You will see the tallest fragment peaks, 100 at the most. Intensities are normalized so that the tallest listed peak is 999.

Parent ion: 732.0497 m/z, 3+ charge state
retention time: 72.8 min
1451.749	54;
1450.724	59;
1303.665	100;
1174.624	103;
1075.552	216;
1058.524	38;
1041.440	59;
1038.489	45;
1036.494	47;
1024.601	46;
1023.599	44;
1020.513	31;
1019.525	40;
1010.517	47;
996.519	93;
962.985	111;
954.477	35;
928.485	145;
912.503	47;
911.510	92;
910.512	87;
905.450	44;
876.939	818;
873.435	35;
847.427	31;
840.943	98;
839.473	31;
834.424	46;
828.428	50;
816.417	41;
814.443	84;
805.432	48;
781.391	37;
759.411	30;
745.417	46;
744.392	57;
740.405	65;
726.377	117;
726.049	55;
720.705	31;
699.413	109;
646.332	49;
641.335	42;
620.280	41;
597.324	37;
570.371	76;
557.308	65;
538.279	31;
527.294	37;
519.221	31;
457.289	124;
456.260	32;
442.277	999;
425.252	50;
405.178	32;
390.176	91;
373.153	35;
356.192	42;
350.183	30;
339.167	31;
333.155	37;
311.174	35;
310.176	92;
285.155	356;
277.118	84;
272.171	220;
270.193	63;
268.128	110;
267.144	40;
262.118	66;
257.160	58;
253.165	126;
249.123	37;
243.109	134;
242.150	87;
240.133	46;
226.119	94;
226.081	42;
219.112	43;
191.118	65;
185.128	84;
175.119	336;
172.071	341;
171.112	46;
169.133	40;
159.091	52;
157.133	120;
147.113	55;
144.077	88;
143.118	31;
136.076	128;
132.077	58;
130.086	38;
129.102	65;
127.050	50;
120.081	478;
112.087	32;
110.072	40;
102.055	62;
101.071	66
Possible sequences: no peptide assigned

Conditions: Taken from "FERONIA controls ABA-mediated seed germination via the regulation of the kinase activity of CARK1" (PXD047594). Biological source: Arabidopsis thaliana. Sample conditions: material: immunoprecipitated protein; extract: immunoprecipitation, tryptic digest. The enzyme used for digestion was trypsin. Spectra were acquired by HCD fragmentation; the instrument was Q Exactive HF.